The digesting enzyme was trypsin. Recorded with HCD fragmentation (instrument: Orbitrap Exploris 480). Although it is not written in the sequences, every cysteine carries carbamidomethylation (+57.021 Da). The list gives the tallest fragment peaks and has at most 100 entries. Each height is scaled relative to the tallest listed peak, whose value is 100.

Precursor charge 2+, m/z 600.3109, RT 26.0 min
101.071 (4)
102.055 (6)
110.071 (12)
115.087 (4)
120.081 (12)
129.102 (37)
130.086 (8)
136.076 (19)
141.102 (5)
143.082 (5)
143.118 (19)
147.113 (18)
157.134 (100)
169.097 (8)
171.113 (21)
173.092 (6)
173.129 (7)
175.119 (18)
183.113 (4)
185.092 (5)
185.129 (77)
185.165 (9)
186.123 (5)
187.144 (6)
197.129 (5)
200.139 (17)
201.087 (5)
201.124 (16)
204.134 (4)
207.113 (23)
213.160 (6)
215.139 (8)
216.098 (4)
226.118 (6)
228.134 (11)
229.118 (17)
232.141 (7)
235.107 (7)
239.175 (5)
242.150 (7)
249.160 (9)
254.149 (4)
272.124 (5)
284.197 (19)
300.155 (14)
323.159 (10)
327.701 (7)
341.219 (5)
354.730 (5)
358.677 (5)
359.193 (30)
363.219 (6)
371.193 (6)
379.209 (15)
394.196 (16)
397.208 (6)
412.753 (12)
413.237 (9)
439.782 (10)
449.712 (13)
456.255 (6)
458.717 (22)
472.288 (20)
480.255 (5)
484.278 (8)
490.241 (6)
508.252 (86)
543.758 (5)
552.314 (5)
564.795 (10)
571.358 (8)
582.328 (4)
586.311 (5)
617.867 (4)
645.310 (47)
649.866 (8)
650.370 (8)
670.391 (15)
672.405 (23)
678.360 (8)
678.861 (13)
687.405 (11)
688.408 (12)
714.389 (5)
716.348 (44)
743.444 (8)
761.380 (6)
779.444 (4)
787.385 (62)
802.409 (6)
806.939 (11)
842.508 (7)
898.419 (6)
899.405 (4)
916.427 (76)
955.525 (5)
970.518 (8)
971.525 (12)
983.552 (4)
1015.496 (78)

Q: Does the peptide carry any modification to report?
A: Negative.

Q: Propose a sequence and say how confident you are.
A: AIVEAAHEFGR
Reliability: almost certain

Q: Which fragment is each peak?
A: 102.06 = immonium E, 110.07 = immonium H, 115.09 = int(AA-CO), 120.08 = immonium F, 143.08 = int(AA), 157.13 = a2, 173.09 = int(EA-CO), 175.12 = y1, 185.13 = b2, 185.17 = int(IV-CO), 201.09 = int(EA), 201.12 = int(VE-CO), 213.16 = int(IV), 229.12 = int(VE), 232.14 = y2, 272.12 = int(EAA), 284.20 = b3, 300.16 = int(VEA), 323.16 = y5^2+, 358.68 = y6^2+, 371.19 = int(VEAA), 379.21 = y3, 394.20 = y7^2+, 413.24 = b4, 449.71 = y8-H2O^2+, 458.72 = y8^2+, 484.28 = b5, 490.24 = y4-H2O, 508.25 = y4, 564.80 = y10^2+, 645.31 = y5, 716.35 = y6, 787.39 = y7, 898.42 = y8-H2O, 899.41 = y8-NH3, 916.43 = y8, 1015.50 = y9

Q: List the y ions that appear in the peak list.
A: y1, y2, y3, y4, y5, y6, y7, y8, y9 and y10.

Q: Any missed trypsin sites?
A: No missed sites.